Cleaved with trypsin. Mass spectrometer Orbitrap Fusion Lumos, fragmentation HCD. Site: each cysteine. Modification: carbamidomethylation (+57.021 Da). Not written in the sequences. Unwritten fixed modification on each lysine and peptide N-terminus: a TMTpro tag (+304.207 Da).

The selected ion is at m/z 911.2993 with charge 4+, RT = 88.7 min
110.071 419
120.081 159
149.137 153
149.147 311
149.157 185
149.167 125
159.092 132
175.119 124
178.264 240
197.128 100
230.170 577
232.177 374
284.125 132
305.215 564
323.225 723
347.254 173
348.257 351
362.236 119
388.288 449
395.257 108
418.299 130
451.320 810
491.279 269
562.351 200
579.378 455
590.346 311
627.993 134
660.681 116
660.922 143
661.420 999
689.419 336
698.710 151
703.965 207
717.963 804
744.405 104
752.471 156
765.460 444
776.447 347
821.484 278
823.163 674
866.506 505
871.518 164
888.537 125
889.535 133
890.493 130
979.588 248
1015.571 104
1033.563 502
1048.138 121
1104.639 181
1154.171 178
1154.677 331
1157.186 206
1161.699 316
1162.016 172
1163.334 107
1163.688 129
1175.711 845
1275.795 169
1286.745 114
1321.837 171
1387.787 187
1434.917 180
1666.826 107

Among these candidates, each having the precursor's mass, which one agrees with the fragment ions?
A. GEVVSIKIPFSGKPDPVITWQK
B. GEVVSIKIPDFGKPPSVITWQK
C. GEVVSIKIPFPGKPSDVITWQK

A.

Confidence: almost certain, 99%
Interpreted peaks: 451.320 [y1]; 579.378 [y2]; 765.460 [y3]; 866.506 [y4]; 979.588 [y5]; 1175.711 [y7]; 1387.787 [y9]; 1104.639 [y14(2+)]; 362.236 [b1]; 491.279 [b2]; 590.346 [b3]; 689.419 [b4]; 776.447 [b5]; 889.535 [b6]; 1321.837 [b7]; 661.420 [b7(2+)]; 1434.917 [b8]; 717.963 [b8(2+)]; 752.471 [b13(3+)]; 823.163 [b15(3+)]; 888.537 [b17(3+)]; 871.518 [b6-18]; 562.351 [a3]; 197.128 [int(PV)]; 821.484 [int(PFSGK)]; 120.081 [immonium F]; 159.092 [immonium W]; 305.215 [intact tag]